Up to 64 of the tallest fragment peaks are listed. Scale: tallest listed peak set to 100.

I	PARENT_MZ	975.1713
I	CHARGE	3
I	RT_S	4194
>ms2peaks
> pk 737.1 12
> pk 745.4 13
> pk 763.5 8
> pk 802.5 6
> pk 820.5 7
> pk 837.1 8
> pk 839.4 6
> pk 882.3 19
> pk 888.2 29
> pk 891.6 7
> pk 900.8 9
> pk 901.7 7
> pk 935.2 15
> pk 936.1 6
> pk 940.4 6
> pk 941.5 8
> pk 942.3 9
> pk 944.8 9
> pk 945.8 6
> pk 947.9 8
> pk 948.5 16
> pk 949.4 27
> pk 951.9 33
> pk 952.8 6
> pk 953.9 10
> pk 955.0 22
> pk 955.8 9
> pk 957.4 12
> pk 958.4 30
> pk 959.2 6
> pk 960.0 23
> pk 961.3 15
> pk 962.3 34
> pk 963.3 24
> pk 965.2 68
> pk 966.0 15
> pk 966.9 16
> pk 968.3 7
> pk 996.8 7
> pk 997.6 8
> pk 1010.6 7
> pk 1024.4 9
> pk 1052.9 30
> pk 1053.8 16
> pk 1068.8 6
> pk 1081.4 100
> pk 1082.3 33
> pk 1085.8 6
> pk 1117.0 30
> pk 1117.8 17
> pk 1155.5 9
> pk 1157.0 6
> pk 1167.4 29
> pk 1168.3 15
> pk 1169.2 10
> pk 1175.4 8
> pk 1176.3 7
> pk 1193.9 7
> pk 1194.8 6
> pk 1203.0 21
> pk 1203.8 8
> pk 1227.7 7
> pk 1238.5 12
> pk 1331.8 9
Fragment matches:
- 737.1: y13²⁺
- 837.1: y15²⁺ +SI
- 1024.4: y18²⁺ +VFQ
- 1052.9: y19²⁺ +G
- 1081.4: y20²⁺ +G
- 1117.0: y21²⁺ +A
- 1167.4: y22²⁺ +T
- 1203.0: y23²⁺ +A
- 1238.5: y24²⁺ +A
- 763.5: b7
- 820.5: b8 +G
- 745.4: b7-H2O
- 958.4: b10-H2O
- 948.5: a10
- 1175.4: y10 or b22²⁺
Possible sequences:
#1 YVWAATAGGVFQSITPVEIDMIVGKDR (0.90)
PTMs: none
Calculated mass: 2922.4950 Da
Explained intensity: 33%
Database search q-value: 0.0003
Organism: Mus musculus
Observed mass: 2922.492 Da
Order taken from the database: Y1-W3, V10-Q12, S13-I14, T15-R27

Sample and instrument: The specimen is from Mus musculus. Enzymatic digestion was performed using trypsin. Measured on Orbitrap Fusion ETD (CID). The fragment scans are low resolution (about ±0.5 m/z).